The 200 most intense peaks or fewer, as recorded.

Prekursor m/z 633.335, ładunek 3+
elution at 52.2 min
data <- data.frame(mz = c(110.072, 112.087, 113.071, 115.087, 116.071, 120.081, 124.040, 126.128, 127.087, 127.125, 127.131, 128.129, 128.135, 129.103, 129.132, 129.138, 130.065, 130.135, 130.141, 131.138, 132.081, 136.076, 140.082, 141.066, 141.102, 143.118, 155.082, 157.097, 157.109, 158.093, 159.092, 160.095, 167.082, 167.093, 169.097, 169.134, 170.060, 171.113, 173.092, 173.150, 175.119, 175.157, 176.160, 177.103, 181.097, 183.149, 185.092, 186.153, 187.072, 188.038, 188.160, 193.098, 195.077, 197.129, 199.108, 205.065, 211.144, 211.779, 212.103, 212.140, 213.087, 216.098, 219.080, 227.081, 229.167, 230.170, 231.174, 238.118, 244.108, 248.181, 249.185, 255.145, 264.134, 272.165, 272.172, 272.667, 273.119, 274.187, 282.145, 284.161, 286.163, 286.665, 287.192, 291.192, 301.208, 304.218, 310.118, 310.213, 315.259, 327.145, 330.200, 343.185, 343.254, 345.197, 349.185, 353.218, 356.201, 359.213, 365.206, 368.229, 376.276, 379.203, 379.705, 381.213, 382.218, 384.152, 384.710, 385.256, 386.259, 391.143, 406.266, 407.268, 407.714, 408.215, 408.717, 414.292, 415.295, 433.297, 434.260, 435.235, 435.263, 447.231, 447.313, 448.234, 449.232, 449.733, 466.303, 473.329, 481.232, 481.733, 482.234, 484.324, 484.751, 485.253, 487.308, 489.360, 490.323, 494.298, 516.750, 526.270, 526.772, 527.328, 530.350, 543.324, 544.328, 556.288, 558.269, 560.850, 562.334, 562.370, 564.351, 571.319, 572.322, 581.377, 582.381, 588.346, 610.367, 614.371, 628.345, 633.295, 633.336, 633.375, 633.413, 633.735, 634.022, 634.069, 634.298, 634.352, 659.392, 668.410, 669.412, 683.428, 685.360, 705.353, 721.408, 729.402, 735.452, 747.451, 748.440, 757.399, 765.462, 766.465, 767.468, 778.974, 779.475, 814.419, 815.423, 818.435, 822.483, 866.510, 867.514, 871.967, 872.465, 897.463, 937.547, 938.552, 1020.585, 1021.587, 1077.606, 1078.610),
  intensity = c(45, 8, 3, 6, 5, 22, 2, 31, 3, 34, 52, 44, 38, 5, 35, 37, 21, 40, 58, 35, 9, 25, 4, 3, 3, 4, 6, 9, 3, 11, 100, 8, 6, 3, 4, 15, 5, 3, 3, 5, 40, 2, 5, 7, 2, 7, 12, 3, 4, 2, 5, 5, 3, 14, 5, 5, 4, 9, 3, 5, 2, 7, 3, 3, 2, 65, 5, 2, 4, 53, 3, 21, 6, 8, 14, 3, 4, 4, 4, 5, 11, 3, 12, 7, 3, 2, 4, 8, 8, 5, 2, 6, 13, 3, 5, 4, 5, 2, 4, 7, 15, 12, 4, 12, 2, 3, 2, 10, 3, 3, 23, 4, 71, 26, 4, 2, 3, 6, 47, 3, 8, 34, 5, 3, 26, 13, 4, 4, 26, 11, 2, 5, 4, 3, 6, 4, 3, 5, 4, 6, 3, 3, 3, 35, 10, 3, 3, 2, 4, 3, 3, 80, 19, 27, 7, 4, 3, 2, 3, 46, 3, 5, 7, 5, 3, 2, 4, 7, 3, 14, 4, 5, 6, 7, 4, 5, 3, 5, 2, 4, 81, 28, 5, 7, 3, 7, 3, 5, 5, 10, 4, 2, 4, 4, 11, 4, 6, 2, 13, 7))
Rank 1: [+229.1629]-GFHWGM[+15.9949]ATPSPVLPR (99%)
Modifications: a TMT 6/10/11-plex tag on the N-terminus and oxidation on M6; Molecular formula: C85[13C]4H133N22[15N]O21S; Intensity explained: 71%; Bond coverage: 14 of 14; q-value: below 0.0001; Neutral mass: 1896.983 Da
Explained peaks:
175.119 → y1+
272.172 → y2+
385.256 → y3+
484.324 → y4+
581.377 → y5+
291.192 → y5++
668.410 → y6+
765.462 → y7+
866.510 → y8+
937.547 → y9+
287.192 → b1+
434.260 → b2+
571.319 → b3+
286.163 → b3++
757.399 → b4+
379.203 → b4++
814.419 → b5+
407.714 → b5++
481.232 → b6++
516.750 → b7++
157.109 → y1-H2O+
158.093 → y1-NH3+
255.145 → y2-NH3+
368.229 → y3-NH3+
564.351 → y5-NH3+
747.451 → y7-H2O+
748.440 → y7-NH3+
1020.585 → y10-CH4SO+
1077.606 → y11-CH4SO+
897.463 → b6-CH4SO+
558.269 → b8-H2O++
406.266 → a2+
543.324 → a3+
729.402 → a4+
633.336 → precursor+++
155.082 → internal AT-H2O
157.097 → internal PS-CO
167.082 → internal PS-H2O
169.134 → internal PV-CO
171.113 → internal TP-CO
173.092 → internal AT
181.097 → internal TP-H2O
183.149 → internal LP-CO
185.092 → internal PS
197.129 → internal PV
199.108 → internal TP
205.065 → internal GM[+15.9949]
211.144 → internal LP
219.080 → internal M[+15.9949]A
244.108 → internal WG
264.134 → internal PSP-H2O
282.145 → internal PSP
284.161 → internal SPV
310.213 → internal PVL
381.213 → internal PSPV
391.143 → internal WGM[+15.9949]
407.268 → internal PVLP
494.298 → internal PSPVL
110.072 → imm H
112.087 → imm R-NH3
120.081 → imm F
159.092 → imm W
230.170 → whole tag
126.128 → tag reporter
127.125 → tag reporter
127.131 → tag reporter
128.129 → tag reporter
128.135 → tag reporter
129.132 → tag reporter
129.138 → tag reporter
130.135 → tag reporter
130.141 → tag reporter
131.138 → tag reporter
160.095 → imm W isotope
231.174 → whole tag isotope
286.665 → b3++ isotope
379.705 → b4++ isotope
382.218 → internal PSPV isotope
386.259 → y3+ isotope
408.215 → b5++ isotope
408.717 → b5++ 2nd isotope
435.263 → b2+ isotope
481.733 → b6++ isotope
482.234 → b6++ 2nd isotope
544.328 → a3+ isotope
572.322 → b3+ isotope
582.381 → y5+ isotope
669.412 → y6+ isotope
766.465 → y7+ isotope
767.468 → y7+ 2nd isotope
815.423 → b5+ isotope
867.514 → y8+ isotope
938.552 → y9+ isotope
1021.587 → y10-CH4SO+ isotope
1078.610 → y11-CH4SO+ isotope

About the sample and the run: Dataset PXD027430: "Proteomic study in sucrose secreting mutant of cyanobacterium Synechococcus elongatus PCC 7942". The biological source of the sample is Synechococcus elongatus PCC 7942 = FACHB-805. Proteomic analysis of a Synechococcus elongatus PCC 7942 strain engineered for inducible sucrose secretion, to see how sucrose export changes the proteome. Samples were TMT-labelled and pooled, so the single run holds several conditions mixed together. Conditions of this sample: strain: PCC 7942. Protease: trypsin. Mass spectrometer used: Q Exactive HF.